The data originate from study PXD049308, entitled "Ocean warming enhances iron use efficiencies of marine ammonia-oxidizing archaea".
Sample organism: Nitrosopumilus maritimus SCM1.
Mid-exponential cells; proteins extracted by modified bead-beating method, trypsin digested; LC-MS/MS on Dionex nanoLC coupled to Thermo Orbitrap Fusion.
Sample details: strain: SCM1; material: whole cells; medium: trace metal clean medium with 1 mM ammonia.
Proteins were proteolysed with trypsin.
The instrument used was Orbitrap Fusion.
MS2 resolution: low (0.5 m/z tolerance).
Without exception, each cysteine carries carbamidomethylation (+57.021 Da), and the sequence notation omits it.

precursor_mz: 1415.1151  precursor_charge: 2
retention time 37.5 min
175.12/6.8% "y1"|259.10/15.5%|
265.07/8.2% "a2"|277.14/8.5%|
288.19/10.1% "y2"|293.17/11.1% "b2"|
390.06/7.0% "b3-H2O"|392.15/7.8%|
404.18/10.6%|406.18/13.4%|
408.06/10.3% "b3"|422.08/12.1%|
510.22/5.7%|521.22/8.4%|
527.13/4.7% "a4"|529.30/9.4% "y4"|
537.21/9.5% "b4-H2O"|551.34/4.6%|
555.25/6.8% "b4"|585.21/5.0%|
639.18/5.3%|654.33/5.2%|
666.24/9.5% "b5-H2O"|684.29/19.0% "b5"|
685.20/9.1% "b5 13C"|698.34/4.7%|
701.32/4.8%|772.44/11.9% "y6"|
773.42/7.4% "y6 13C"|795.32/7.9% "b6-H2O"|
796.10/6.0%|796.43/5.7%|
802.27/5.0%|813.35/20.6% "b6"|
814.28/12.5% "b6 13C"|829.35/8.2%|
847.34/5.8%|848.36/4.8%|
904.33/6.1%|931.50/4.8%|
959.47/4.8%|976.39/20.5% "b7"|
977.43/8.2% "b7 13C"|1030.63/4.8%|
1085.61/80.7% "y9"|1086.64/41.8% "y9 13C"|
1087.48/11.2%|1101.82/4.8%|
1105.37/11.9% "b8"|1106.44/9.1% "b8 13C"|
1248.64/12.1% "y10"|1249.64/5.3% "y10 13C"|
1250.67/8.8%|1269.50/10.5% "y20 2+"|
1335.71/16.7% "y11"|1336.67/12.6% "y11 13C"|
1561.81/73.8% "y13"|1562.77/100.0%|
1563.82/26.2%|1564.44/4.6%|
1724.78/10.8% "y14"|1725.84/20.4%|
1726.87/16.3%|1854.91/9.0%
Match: EYDFEEYEYPESYPTDNEQILR (almost certain)
PTMs: none; Chemical formula: C127H173N27O47; Theoretical neutral mass: 2828.1977 Da; Matched intensity: 57%; Bonds covered: 15 of 21; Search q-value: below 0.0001; Protein's organism: Nitrosopumilus maritimus; Precursor neutral mass: 2828.216 Da; Order taken from the database: E1-Y2, P10-E11, P14-D16, N17-E18, Q19-I20